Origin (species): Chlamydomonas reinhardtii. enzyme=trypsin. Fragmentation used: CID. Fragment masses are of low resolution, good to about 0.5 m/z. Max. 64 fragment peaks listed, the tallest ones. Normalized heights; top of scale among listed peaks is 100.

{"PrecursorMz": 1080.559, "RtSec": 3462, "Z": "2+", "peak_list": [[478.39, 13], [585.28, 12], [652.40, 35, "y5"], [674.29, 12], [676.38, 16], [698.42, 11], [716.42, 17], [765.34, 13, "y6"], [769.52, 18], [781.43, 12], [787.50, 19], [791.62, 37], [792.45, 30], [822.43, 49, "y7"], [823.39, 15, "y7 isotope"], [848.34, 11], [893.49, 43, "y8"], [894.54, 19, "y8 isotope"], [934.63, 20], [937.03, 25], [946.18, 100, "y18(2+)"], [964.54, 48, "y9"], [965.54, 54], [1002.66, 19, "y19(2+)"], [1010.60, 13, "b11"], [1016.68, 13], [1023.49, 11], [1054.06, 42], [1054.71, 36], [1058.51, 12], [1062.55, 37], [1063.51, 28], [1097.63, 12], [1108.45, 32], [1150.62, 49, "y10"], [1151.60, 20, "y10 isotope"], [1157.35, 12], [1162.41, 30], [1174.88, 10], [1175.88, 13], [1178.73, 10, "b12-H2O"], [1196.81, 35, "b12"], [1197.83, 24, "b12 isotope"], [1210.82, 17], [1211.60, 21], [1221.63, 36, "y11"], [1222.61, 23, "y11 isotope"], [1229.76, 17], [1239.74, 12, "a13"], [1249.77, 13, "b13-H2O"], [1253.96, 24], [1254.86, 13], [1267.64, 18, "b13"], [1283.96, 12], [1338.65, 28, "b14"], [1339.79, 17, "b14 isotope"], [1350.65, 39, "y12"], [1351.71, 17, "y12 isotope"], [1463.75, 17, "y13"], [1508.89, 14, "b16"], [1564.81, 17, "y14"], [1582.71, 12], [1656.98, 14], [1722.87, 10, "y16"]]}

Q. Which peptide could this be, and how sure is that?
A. VGLPAGTTLEAWAAGLGEQYR, probability 0.99

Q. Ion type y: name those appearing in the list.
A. y5, y6, y7, y8, y9, y10, y11, y12, y13, y14, y16, y18 and y19.

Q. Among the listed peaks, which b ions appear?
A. b11, b12, b13, b14 and b16.

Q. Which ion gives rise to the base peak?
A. The ion observed at m/z 946.18 is y18(2+). It represents the last 18 residues (PAGTTLEAWAAGLGEQYR), charge 2+.